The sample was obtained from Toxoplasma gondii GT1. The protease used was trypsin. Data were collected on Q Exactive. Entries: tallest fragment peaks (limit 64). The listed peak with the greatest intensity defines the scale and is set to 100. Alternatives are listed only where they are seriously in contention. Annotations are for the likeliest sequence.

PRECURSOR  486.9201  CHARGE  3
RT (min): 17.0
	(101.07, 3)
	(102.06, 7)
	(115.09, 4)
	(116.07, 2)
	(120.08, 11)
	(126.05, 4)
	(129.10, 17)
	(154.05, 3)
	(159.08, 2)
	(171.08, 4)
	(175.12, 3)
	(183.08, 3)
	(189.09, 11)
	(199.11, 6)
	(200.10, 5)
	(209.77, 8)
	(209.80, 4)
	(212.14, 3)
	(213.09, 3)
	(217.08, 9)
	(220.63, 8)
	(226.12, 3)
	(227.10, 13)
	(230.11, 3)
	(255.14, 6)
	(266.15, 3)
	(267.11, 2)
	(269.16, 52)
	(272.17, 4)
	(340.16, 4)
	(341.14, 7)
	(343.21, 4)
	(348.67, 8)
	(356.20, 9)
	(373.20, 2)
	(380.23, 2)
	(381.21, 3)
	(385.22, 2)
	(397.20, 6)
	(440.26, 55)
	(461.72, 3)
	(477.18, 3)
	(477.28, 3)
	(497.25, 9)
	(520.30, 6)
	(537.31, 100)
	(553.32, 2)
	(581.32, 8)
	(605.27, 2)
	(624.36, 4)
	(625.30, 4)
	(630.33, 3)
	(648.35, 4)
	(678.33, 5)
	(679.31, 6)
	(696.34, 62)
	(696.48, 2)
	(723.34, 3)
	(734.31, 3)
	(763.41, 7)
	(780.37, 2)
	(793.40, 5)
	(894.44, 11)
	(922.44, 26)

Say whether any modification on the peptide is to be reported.
No reportable modification.

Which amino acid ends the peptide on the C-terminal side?
The residue is arginine (R).

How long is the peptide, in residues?
Its length is 13 residues.

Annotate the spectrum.
537.31,y5
696.34,b6
440.26,y4
269.16,y5^2+
922.44,b8
227.10,internal PE
894.44,a8
356.20,b3
497.25,internal RPQD
581.32,b5
220.63,y4^2+
348.67,b6^2+
763.41,y7
102.06,imm(E)
341.14,internal PQD
255.14,y2-NH3
397.20,b7^2+
679.31,b6-NH3
199.11,internal PE-CO
678.33,b6-H2O
793.40,b7
200.10,b2
648.35,y6-H2O
272.17,y2
343.21,y3
340.16,b6-NH3^2+
175.12,y1
183.08,b2-NH3
226.12,internal PQ
213.09,internal DP
630.33,y11^2+
461.72,b8^2+
101.07,imm(Q)
266.15,internal PPA
373.20,y7-H2O^2+
553.32,a5

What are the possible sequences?
AQRPQDPEPPAPR (confidence 0.99)

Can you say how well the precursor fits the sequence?
Against the calculated m/z of 486.9198, the error is +0.6 ppm.

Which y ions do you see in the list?
y1, y2, y3, y4, y5, y7 and y11.

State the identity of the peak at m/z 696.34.
m/z 696.34 is b6: the first 6 residues (AQRPQD), charge 1+.